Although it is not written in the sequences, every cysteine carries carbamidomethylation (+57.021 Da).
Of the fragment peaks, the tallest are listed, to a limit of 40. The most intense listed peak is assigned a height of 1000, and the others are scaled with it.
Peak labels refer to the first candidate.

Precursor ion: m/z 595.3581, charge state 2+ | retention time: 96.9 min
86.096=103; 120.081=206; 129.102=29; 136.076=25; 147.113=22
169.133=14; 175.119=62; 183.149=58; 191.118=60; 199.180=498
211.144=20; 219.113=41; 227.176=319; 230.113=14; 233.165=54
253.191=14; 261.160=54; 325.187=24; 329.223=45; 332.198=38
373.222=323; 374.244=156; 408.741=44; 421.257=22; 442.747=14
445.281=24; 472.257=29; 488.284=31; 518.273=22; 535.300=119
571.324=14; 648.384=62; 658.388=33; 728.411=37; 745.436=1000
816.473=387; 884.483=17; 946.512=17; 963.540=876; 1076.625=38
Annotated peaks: y(1) +R (175.119), y(3) +FV (421.257), y(4) +N (535.300), y(5) +I (648.384), y(6) +P (745.436), y(6)^2 (373.222), y(7) +A (816.473), y(7)^2 (408.741), y(8) +F (963.540), y(9) +L (1076.625), b(2) +LL (227.176), b(3) +F (374.244), b(4) +A (445.281), y(4)-17 (518.273), y(6)-17 (728.411), y(8)-17 (946.512), a(2) (199.180), int(PI-28) (183.149), int(FA-28) (191.118), int(PI) (211.144), int(FA) (219.113), int(LF-28) (233.165), int(LF) (261.160), int(PIN) (325.187), int(LFA) (332.198), int(PINF) (472.257), int(PINFV) (571.324), imm(L/I) (86.096), imm(F) (120.081)
Best match: LLFAPINFVR
Chance of being right: 99%
Chemical formula: C59H92N14O12; Calculated monoisotopic mass: 1188.7019 Da; Error: -0.2 ppm; Backbone bonds with an ion: 8 of 9

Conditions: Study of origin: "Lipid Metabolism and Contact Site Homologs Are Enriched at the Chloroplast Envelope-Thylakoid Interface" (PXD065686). Species of origin: Lathyrus oleraceus. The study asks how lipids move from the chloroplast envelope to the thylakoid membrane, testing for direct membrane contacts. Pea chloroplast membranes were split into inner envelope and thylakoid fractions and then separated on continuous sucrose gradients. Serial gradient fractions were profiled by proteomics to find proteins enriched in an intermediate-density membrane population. Conditions of this sample: material: chloroplast membrane fraction; extract: sucrose gradient membrane fraction, in-gel tryptic digest. The enzyme used for digestion was trypsin. Data acquired on Orbitrap Eclipse.